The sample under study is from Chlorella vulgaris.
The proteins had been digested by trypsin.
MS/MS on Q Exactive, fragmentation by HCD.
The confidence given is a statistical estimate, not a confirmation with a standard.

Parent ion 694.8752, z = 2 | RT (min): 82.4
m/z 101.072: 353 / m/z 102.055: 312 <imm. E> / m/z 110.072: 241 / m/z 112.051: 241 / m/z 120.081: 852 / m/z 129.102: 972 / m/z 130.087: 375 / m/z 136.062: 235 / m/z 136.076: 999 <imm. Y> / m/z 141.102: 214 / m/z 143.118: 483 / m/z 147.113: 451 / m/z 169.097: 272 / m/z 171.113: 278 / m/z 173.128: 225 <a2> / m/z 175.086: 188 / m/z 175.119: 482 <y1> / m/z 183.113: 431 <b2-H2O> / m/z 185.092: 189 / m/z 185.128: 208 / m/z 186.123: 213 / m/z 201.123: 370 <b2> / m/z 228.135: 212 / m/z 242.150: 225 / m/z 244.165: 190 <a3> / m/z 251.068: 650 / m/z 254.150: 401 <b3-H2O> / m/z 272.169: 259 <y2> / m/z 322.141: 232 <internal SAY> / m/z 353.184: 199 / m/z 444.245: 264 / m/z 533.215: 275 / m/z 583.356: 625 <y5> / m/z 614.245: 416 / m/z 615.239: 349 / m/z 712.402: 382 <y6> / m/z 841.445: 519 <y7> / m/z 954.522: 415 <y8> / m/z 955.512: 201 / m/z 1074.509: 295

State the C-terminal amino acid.
Arginine (R).

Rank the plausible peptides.
* ISAYLEEPLTPR, 99%

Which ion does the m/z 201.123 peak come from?
mz=201.123; ion=b2; description=the first 2 residues (IS), charge 1+

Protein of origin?
Uncharacterized protein (D9Q98_000832, A0A9D4Z201), residues 420 to 431.